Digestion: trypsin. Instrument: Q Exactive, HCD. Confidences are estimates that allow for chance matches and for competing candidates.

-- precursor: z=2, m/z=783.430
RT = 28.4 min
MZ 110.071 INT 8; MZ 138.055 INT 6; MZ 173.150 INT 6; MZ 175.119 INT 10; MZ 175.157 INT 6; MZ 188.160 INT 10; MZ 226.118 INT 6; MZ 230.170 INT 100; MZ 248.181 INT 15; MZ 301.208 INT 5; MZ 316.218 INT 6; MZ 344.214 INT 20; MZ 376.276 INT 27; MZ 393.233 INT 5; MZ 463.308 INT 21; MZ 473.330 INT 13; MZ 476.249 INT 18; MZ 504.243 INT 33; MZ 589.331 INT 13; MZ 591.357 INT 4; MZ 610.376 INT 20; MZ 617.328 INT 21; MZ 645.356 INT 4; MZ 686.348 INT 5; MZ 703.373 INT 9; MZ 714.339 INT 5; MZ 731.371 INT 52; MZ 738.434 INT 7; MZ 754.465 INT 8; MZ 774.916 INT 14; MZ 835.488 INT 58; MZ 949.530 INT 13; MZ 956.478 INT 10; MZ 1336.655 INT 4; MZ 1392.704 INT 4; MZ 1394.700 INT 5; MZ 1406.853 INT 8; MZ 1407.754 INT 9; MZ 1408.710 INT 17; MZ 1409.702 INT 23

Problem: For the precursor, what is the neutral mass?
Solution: Take the m/z, subtract 1.00728, multiply what remains by 2, and you get 1564.845 Da.

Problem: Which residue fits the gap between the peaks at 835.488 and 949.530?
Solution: Taking the difference yields 114.042, in agreement with asparagine (N), residue mass 114.043.

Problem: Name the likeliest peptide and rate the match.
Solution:
* [TMT6plex]-NC[Carbamidomethyl]LNPQFSK[TMT6plex], 0.99

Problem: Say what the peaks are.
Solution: 376.28 is y1; 463.31 is y2; 610.38 is y3; 738.43 is y4; 835.49 is y5; 949.53 is y6; 344.21 is b1; 504.24 is b2; 617.33 is b3; 731.37 is b4; 956.48 is b6; 714.34 is b4-NH3; 316.22 is a1; 476.25 is a2; 589.33 is a3; 703.37 is a4; 774.92 is precursor-NH3^2; 226.12 is internal PQ; 230.17 is whole tag

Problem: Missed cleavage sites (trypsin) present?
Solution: Missed cleavages: none.

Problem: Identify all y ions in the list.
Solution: y1, y2, y3, y4, y5 and y6.

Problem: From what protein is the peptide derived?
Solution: Copine-3 (CPNE3, O75131), residues 53 to 61.

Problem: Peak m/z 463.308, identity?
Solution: That peak, m/z 463.308, is y2: the last 2 residues (SK), charge 1+.